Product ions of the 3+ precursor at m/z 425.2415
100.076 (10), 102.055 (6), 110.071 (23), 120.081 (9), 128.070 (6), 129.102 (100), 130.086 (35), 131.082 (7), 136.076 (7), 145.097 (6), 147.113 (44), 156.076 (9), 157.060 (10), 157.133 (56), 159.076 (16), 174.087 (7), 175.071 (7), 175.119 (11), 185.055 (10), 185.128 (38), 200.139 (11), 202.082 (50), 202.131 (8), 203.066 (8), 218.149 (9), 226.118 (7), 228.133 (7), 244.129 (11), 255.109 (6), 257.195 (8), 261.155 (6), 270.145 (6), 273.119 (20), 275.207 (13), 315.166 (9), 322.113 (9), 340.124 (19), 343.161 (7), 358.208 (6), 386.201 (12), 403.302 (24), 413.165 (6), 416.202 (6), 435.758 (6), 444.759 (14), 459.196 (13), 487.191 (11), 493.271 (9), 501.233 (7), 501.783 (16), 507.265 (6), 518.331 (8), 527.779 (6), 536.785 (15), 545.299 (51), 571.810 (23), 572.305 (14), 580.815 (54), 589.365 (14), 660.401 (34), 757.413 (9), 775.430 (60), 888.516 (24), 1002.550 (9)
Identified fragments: 147.11 y1+ +K; 275.21 y2+ +K; 403.30 y3+ +K; 518.33 y4+ +D; 589.37 y5+ +A; 660.40 y6+ +A; 775.43 y7+ +D; 888.52 y8+ +L; 444.76 y8++; 1002.55 y9+ +N; 501.78 y9++; 545.30 y10++ +S; 580.82 y11++ +A; 185.13 b2+ +IA; 386.20 b4+ +SN; 129.10 y1-H2O+; 130.09 y1-NH3+; 257.20 y2-H2O+; 757.41 y7-H2O+; 435.76 y8-H2O++; 493.27 y9-NH3++; 536.79 y10-NH3++; 571.81 y11-H2O++; 572.31 y11-NH3++; 157.13 a2+; 358.21 a4+; 131.08 AS-CO internal; 159.08 AS internal; 174.09 SN-CO internal; 200.14 NL-CO internal; 202.08 SN internal; 228.13 NL internal; 244.13 DK internal; 255.11 ASN-H2O internal; 273.12 ASN internal; 315.17 SNL internal; 343.16 NLD internal
Plausible peptides:
#1 IASNLDAADKKK | 99%
Intensity explained: 78%
Backbone bonds with an ion: 11 of 11
Protein's organism: Marchantia polymorpha
Order not shown by the fragments: none

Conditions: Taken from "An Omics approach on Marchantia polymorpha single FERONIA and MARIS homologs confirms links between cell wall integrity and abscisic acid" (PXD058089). The sample was prepared from Marchantia polymorpha. Experimental condition: run type: fraction series; material: thallus with rhizoids; pooled conditions: Tak-1, Tak-2, Mpfer-1, Mpmri-1; extract: strong cation exchange fractionation; fraction: SCX fraction 8. The proteins were cleaved with trypsin. Instrument: Q Exactive Plus, HCD.